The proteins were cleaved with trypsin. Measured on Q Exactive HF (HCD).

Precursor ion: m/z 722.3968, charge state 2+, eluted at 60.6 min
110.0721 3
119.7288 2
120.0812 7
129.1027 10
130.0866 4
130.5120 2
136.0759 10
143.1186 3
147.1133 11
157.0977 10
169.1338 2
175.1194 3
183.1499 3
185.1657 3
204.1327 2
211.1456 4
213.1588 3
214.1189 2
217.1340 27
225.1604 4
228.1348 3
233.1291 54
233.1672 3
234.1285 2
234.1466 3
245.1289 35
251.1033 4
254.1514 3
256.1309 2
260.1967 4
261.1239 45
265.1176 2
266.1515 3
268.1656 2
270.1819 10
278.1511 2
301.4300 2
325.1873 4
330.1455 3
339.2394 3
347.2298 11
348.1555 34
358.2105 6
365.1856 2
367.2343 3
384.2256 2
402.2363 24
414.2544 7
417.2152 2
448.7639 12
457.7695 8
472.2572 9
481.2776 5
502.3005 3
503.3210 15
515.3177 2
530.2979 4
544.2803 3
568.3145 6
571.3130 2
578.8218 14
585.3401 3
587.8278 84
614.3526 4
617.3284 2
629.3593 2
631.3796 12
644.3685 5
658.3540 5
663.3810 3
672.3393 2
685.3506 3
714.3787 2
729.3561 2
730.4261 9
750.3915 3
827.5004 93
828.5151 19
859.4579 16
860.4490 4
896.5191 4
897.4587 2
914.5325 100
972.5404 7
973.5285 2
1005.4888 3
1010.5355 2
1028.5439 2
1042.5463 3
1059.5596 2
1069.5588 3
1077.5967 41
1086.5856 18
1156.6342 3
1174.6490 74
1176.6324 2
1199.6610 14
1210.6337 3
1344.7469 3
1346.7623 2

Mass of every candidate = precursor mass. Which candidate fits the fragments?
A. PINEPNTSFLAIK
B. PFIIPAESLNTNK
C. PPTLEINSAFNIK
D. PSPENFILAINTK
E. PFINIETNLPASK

Answer: E
b and y ions matched in the spectrum: 5 for A, 5 for B, 2 for C, 1 for D and 16 for E.

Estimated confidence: near certain
Peak assignments: y1 +K 147.1133, y2 +S 234.1466, y4 +PA 402.2363, y5 +L 515.3177, y6 +N 629.3593, y8 +ET 859.4579, y9 +I 972.5404, y10 +N 1086.5856, y11 +I 1199.6610, b2 +PF 245.1289, b3 +I 358.2105, b4 +N 472.2572, b5 +I 585.3401, b6 +E 714.3787, b9 +TNL 1042.5463, b11 +PA 1210.6337, y1-H2O 129.1027, y1-NH3 130.0866, y4-H2O 384.2256, y10-NH3 1069.5588, b5-NH3 568.3145, a2 217.1340, immonium F 120.0812